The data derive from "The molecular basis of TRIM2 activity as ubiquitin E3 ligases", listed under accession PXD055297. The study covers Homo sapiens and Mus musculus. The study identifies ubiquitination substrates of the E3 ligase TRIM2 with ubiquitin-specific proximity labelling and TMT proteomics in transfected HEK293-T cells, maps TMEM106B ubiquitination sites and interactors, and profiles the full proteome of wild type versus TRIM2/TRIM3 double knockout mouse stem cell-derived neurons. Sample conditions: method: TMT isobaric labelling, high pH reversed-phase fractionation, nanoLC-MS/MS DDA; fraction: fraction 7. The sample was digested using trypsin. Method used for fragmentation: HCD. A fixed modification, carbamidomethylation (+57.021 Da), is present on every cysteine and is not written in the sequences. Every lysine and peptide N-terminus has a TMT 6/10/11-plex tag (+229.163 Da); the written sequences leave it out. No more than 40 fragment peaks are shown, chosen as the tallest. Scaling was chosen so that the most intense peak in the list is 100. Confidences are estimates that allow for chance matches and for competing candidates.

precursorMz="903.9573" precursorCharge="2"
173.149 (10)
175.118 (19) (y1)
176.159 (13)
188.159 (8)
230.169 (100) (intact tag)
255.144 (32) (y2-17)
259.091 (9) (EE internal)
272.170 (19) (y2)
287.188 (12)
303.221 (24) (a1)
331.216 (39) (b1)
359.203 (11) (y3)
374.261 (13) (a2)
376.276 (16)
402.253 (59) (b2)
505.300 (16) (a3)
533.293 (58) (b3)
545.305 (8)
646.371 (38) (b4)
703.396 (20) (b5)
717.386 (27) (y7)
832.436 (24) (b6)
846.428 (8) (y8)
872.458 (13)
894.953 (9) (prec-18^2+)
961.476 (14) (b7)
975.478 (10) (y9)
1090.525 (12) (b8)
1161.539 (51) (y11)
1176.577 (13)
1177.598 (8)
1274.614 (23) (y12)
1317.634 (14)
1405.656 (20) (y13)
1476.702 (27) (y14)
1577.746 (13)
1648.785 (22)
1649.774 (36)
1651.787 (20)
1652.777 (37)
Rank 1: TAMLGEEEASSISPR
Estimated confidence: 0.99
Modified residues: only the fixed ones
Formula: C72[13C]4H128N19[15N]O28S
Monoisotopic mass: 1805.9032 Da
Mass error: -1.8 ppm
Share of listed intensity explained: 74%
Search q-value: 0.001
Measured neutral mass: 1805.900 Da